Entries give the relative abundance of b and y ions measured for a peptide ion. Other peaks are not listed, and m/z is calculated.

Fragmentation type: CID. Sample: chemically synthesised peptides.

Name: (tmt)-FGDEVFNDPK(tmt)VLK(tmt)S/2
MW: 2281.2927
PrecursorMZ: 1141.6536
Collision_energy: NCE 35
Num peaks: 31
377.239 20 b1
434.260 20 b2
463.308 40 y2
549.287 370 b3
576.392 50 y3
675.460 40 y4
678.330 200 b4
679.924 10 y8(2+)
753.458 10 y9(2+)
777.398 150 b5
802.992 20 y10(2+)
804.427 30 b10(2+)
853.961 10 b11(2+)
867.514 90 y11(2+)
910.503 30 b12(2+)
924.466 100 b6
953.538 40 y13(2+)
1032.718 20 y5
1038.509 130 b7
1089.132 330 b13(2+)
1129.771 839 y6
1153.536 999 b8
1244.798 50 y7
1358.841 50 y8
1505.909 80 y9
1604.978 30 y10
1607.847 20 b10
1706.915 30 b11
1734.020 80 y11
1820.000 20 b12
1906.069 20 y13

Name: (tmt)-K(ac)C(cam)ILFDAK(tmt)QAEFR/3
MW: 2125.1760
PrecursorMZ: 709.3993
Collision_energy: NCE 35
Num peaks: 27
322.187 300 y2
400.276 60 b1
451.230 10 y3
504.295 10 y6(2+)
522.267 30 y4
539.814 739 y7(2+)
560.306 50 b2
597.327 50 y8(2+)
650.326 20 y5
670.862 20 y9(2+)
673.390 90 b3
727.404 40 y10(2+)
738.936 100 b8(2+)
783.946 40 y11(2+)
786.474 90 b4
802.965 140 b9(2+)
838.484 170 b10(2+)
863.961 160 y12(2+)
903.005 999 b11(2+)
933.543 40 b5
976.539 180 b12(2+)
1007.584 10 y6
1048.570 410 b6
1078.621 30 y7
1119.607 10 b7
1193.648 10 y8
1340.716 10 y9

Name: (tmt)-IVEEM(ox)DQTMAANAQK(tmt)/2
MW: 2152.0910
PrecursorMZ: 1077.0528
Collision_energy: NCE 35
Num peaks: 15
376.276 285 y1
442.323 143 b2
504.334 143 y2
571.365 285 b3
575.371 285 y3
689.414 428 y4
700.408 428 b4
760.451 428 y5
831.489 571 y6
962.529 999 y7
1191.635 999 y9
1306.662 143 y10
1393.654 285 b10
1453.698 143 y11
1464.691 143 b11

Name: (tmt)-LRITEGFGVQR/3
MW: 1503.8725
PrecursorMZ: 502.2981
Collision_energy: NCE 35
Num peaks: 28
175.119 200 y1
230.137 110 y4(2+)
250.181 190 b2(2+)
303.178 100 y2
306.723 20 b3(2+)
343.254 110 b1
357.247 50 b4(2+)
402.246 80 y3
421.768 420 b5(2+)
447.227 10 y8(2+)
450.279 140 b6(2+)
459.267 539 y4
523.813 160 b7(2+)
552.324 959 b8(2+)
581.820 50 y10(2+)
601.858 869 b9(2+)
606.336 190 y5
612.439 10 b3
663.357 649 y6
665.888 999 b10(2+)
792.400 130 y7
842.530 10 b5
893.448 70 y8
899.551 20 b6
1006.532 50 y9
1046.620 20 b7
1103.641 90 b8
1202.709 50 b9

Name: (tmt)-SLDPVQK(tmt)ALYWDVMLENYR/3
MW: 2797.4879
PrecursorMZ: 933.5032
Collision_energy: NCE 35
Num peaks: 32
317.202 20 b1
430.286 20 b2
452.225 30 y3
545.313 350 b3
581.268 10 y4
613.879 60 b7(2+)
649.398 110 b8(2+)
694.352 20 y5
705.940 100 b9(2+)
741.434 20 b5
787.471 130 b10(2+)
825.392 40 y6
869.493 20 b6
880.511 40 b11(2+)
938.024 60 b12(2+)
965.508 30 y13(2+)
987.559 50 b13(2+)
1029.538 60 y14(2+)
1039.488 60 y8
1053.079 30 b14(2+)
1109.621 20 b15(2+)
1127.598 999 y16(2+)
1174.142 60 b16(2+)
1185.112 10 y17(2+)
1225.567 80 y9
1226.751 40 b7
1241.654 30 y18(2+)
1312.695 30 b18(2+)
1388.630 80 y10
1501.714 30 y11
1572.752 30 y12
1573.935 20 b10

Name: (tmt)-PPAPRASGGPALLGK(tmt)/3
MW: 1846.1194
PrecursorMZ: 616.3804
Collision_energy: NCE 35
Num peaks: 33
188.642 21 y1(2+)
374.737 125 b5(2+)
376.276 187 y1
414.281 42 y6(2+)
433.297 999 y2
453.772 42 b7(2+)
482.282 42 b8(2+)
495.313 208 b3
510.793 166 b9(2+)
514.819 21 y9(2+)
546.381 728 y3
559.319 146 b10(2+)
592.366 62 b4
594.838 583 b11(2+)
651.380 458 b12(2+)
659.465 291 y4
676.914 208 y12(2+)
707.922 416 b13(2+)
712.433 83 y13(2+)
730.502 83 y5
736.433 166 b14(2+)
748.467 21 b5
760.959 687 y14(2+)
827.555 125 y6
884.577 42 y7
941.598 42 y8
1020.579 21 b9
1028.630 42 y9
1099.667 62 y10
1188.669 62 b11
1301.753 42 b12
1414.837 21 b13
1520.911 21 y14